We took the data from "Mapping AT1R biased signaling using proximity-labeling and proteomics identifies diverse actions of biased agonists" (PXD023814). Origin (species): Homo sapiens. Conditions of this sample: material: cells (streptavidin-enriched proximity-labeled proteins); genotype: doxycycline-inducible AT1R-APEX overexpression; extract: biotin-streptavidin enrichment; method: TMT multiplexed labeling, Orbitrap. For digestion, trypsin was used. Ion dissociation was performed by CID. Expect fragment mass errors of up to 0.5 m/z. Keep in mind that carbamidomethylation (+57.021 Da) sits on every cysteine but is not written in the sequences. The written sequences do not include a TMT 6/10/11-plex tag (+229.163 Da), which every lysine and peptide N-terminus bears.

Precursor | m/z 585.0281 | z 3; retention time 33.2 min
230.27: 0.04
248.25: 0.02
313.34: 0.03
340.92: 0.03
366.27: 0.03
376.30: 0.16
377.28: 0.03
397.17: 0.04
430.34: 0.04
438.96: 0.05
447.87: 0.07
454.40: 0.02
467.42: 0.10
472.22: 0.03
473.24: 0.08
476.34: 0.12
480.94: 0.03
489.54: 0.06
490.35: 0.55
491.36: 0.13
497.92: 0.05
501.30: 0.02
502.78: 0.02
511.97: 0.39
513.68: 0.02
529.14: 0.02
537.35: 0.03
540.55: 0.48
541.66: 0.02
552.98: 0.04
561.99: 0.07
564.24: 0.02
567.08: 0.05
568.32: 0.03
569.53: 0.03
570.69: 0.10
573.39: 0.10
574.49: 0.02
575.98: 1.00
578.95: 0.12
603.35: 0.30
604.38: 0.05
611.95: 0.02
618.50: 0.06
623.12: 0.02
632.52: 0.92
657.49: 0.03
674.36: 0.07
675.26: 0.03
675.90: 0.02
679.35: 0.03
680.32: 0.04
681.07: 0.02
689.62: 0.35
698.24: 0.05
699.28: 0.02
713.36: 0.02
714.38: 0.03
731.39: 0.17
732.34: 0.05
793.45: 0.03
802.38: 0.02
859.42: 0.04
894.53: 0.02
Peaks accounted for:
  376.30 y1+
  377.28 y1+ 13C
  430.34 y7++
  447.87 b6++
  467.42 b7-H2O++
  473.24 y2-NH3+
  476.34 b7++
  490.35 y2+
  491.36 y2+ 13C
  511.97 b8++
  537.35 y9++
  540.55 b9++
  575.98 b10++
  578.95 precursor-H2O+++
  603.35 y3+
  604.38 y3+ 13C
  632.52 b11++
  674.36 y4+
  675.26 y4+ 13C
  689.62 b12++
  714.38 y5-NH3+
  731.39 y5+
  732.34 y5+ 13C
  793.45 b5+
  802.38 y6+
  859.42 y7+
  894.53 b6+
Call: SHLILTGAGALNK 99%
Calculated monoisotopic mass: 1752.0663 Da; Mass error: -2.2 ppm; Measured neutral mass: 1752.062 Da